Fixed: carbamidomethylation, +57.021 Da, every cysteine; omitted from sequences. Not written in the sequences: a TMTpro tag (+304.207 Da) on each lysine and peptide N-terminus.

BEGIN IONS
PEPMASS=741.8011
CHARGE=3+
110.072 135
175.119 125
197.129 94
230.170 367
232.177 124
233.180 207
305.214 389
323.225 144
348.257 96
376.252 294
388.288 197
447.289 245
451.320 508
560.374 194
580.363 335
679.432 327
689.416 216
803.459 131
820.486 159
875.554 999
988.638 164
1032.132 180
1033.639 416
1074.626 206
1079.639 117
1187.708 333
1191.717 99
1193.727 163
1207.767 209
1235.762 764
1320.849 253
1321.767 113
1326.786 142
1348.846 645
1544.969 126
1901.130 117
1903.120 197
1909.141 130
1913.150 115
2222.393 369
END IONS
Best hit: AALENKLPVVEK, 99%
Precursor mass error: -0.2 ppm | Explained intensity: 59% | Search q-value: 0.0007 | From protein: Ankyrin repeat domain-containing protein 1 (ANKRD1, Q15327) | Location: 127-138 | Order not fixed by the main ion series: P8-V9
Fragment assignments: 197.129 PV internal | 305.214 whole tag | 348.257 a1 | 376.252 b1 | 447.289 b2 | 451.320 y1 | 560.374 b3 | 580.363 y2 | 679.432 y3 | 689.416 b4 | 803.459 b5 | 875.554 y5 | 988.638 y6 | 1207.767 a6 | 1235.762 b6 | 1320.849 a7 | 1348.846 b7 | 1544.969 b9

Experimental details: Sampled organism(s): Homo sapiens. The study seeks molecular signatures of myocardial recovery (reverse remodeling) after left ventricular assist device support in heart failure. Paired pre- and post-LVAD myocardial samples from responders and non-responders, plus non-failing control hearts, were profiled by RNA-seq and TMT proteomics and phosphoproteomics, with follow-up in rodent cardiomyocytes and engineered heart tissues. The proteins had been digested by trypsin. Mass spectrometer used: Q Exactive HF-X. The software merged each recognised isotope cluster into one peak at charge 1.